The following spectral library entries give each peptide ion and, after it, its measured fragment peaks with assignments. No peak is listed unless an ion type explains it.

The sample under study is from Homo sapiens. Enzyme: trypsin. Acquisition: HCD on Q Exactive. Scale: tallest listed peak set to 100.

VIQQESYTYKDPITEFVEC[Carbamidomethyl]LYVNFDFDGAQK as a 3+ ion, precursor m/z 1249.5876
257.123  27 (QQ internal)
258.106  20 (QE internal)
258.146  18 (y_2-NH3)
274.121  16 (C[Carbamidomethyl]L internal)
275.171  20 (y_2)
290.081  14 (EC[Carbamidomethyl] internal)
294.180  18 (PIT-H2O internal)
312.191  13 (PIT internal)
341.219  24 (b_3)
346.209  12 (y_3)
378.166  20 (TEF internal)
386.165  16 (QQE internal)
403.230  97 (y_4)
437.184  16 (C[Carbamidomethyl]LY internal)
441.233  14 (PITE internal)
469.274  12 (b_4)
518.257  34 (y_5)
598.322  25 (b_5)
665.325  67 (y_6)
667.339  14 (b_6-H2O)
668.330  19 (b_6-NH3)
780.345  49 (y_7)
824.911  14 (b_14-H2O++)
889.440  14 (b_15-H2O++)
927.418  45 (y_8)
949.465  14 (b_8)
1024.434  17 (y_9-NH3)
1041.462  100 (y_9)
1112.524  12 (b_9)
1140.530  83 (y_10)
1303.593  88 (y_11)
1355.646  47 (b_11)
1416.687  24 (y_12)
1565.777  26 (b_13)
1576.708  22 (y_13)
1705.745  34 (y_14)
How sure: firm